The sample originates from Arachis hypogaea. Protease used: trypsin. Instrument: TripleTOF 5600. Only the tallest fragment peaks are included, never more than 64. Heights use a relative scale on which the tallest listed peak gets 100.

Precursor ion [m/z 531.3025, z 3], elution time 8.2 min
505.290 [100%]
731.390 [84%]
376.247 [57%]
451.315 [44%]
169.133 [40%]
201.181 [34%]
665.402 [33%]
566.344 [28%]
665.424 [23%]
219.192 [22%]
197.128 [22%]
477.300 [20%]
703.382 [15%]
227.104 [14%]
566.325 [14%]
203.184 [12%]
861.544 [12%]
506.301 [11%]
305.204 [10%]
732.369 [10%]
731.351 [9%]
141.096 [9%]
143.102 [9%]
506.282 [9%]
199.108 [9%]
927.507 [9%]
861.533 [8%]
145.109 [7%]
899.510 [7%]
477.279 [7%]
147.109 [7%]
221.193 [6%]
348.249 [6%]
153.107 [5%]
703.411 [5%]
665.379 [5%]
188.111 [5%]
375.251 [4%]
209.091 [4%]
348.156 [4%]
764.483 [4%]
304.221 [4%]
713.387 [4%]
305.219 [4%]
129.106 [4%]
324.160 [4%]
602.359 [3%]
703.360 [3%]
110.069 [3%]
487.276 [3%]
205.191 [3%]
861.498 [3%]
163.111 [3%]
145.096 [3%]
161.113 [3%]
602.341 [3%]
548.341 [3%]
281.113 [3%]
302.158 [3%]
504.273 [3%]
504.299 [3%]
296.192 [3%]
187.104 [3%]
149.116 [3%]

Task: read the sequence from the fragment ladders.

Precursor (3+) at m/z 531.3025: neutral mass 1590.886 Da.

The y-ion series, read from the C-terminus, with a start of 19.018 (water plus a proton):
y1 451.315: +432.297 = K(+304.21)
y2 566.344: +115.029 = D
y3 665.424: +99.080 = V
y4 764.483: +99.059 = V
y5 861.533: +97.050 = P
Beyond the last y ion, up to the whole peptide (MH+): 730.36 = unidentified residues

b ladder (N-terminus first), start = proton (1.007):
b1 376.247: +375.240 = A with the terminal +304.21
b2 505.290: +129.043 = E
b3 602.341: +97.051 = P
b4 731.390: +129.049 = E
b6 927.507: +196.117 = possibly P + V (order not shown)
Gap between the last b ion and the whole peptide (MH+, less water): 646.38 = unidentified residues

Match = [iTRAQ8plex]-AEPEPVVDK[iTRAQ8plex], mass (calc.) = 1590.908 Da.

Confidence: 99%
Marked peaks: y1 (451.315), y2 (566.344), y3 (665.424), y4 (764.483), y5 (861.533), b1 (376.247), b2 (505.290), b3 (602.341), b4 (731.390), b6 (927.507), y2-H2O (548.341), b2-H2O (487.276), b4-H2O (713.387), a1 (348.249), a2 (477.300), a6 (899.510), int(PV-CO) (169.133), int(PV) (197.128), int(EP-CO) (199.108), int(EP-H2O) (209.091), int(EP) (227.104)